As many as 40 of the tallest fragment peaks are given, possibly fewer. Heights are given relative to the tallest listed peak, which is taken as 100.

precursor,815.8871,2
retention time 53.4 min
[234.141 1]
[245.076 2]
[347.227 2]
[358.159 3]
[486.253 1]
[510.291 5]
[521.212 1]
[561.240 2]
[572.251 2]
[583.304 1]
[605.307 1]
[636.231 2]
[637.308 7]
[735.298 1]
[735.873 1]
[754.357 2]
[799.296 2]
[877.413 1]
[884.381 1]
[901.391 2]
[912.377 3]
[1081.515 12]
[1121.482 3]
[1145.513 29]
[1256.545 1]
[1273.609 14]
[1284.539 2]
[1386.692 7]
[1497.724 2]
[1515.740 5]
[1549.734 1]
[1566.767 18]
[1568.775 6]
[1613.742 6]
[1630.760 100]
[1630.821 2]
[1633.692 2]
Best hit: DELKPFM(ox)EDYLSK, almost certain, 99%
Monoisotopic mass: 1629.7596 Da
Error: +0.0 ppm
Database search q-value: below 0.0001
Source protein: Apolipoprotein A-I-2-like (LOC113058252, A0A6P6LEJ7)
Protein positions: 133-145
Residues the ladder does not order: E8-D9, S12-K13
Marked peaks:
[234.141 1] y2
[245.076 2] b2
[347.227 2] y3
[358.159 3] b3
[486.253 1] b4
[510.291 5] y4
[521.212 1] ?
[561.240 2] b9++
[572.251 2] ?
[583.304 1] b5
[605.307 1] y10-CH4SO++
[636.231 2] internal PFM(ox)ED
[637.308 7] y10++
[735.298 1] ?
[735.873 1] ?
[754.357 2] y6
[799.296 2] internal PFM(ox)EDY
[877.413 1] b7
[884.381 1] ?
[901.391 2] y7
[912.377 3] ?
[1081.515 12] y9-CH4SO
[1121.482 3] b9
[1145.513 29] y9
[1256.545 1] a10
[1273.609 14] y10
[1284.539 2] b10
[1386.692 7] y11
[1497.724 2] y12-H2O
[1515.740 5] y12
[1549.734 1] ?
[1566.767 18] ?
[1568.775 6] ?
[1613.742 6] ?
[1630.760 100] parent
[1630.821 2] ?
[1633.692 2] ?

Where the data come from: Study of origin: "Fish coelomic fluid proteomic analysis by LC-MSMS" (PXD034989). Digestion was done with trypsin. Instrument of acquisition: timsTOF Pro.